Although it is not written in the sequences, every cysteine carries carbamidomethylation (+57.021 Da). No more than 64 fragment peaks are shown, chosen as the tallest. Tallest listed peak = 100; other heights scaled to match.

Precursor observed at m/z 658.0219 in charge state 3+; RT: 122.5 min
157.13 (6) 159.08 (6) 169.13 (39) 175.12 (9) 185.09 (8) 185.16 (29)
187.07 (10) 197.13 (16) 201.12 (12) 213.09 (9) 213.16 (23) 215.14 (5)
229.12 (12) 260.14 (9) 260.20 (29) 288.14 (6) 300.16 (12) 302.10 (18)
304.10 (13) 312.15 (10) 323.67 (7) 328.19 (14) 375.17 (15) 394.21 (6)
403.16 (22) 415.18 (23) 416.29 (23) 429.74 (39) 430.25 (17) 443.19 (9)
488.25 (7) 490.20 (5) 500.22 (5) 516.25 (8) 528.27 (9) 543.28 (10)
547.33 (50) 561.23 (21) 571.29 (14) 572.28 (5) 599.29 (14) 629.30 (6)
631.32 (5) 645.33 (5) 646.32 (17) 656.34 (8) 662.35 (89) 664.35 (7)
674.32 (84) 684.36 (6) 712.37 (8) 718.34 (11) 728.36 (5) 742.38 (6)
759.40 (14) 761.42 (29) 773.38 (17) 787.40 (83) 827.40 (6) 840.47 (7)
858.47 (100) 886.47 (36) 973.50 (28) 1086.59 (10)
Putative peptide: MKDDAIIVLDPVN(+0.98)MGVIK
P(correct): 0.99
Mods: deamidation on N13 | Formula: C87H150N20O27S2 | Calculated monoisotopic mass: 1971.0421 Da | Intensity explained: 84% | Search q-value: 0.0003 | Source protein: Aspartate-semialdehyde dehydrogenase (asd, Q1LKH8) | Position in protein: 102-119 | Species: Cupriavidus metallidurans | Order not shown by the fragments: M1-K2, G15-V16, I17-K18
Peaks accounted for: 260.20 is y2; 416.29 is y4; 547.33 is y5; 662.35 is y6; 761.42 is y7; 858.47 is y8; 429.74 is y8++; 973.50 is y9; 1086.59 is y10; 260.14 is b2; 375.17 is b3; 490.20 is b4; 561.23 is b5; 674.32 is b6; 787.40 is b7; 394.21 is b7++; 886.47 is b8; 645.33 is y6-NH3; 646.32 is a6; 759.40 is a7; 159.08 is int(DA-CO); 169.13 is int(PV-CO); 185.09 is int(DP-CO); 185.16 is int(IV-CO); 187.07 is int(DA); 197.13 is int(PV); 201.12 is int(LD-CO); 213.09 is int(DP); 213.16 is int(IV); 229.12 is int(LD); 288.14 is int(MGV); 300.16 is int(DAI); 302.10 is int(DDA); 304.10 is int(N(+0.98)MG); 312.15 is int(DPV); 328.19 is int(VLD); 403.16 is int(VN(+0.98)MG); 415.18 is int(DDAI); 443.19 is int(PVN(+0.98)M); 500.22 is int(PVN(+0.98)MG); 599.29 is int(PVN(+0.98)MGV)

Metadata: The sample derives from Cupriavidus metallidurans CH34. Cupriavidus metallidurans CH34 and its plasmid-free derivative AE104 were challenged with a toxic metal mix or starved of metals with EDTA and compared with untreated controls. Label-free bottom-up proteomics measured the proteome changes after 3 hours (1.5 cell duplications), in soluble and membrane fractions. Sample conditions: medium: Tris-buffered mineral salt medium with sodium gluconate. The protease used was trypsin. Note that the data were acquired on Orbitrap Exploris 480 with HCD fragmentation.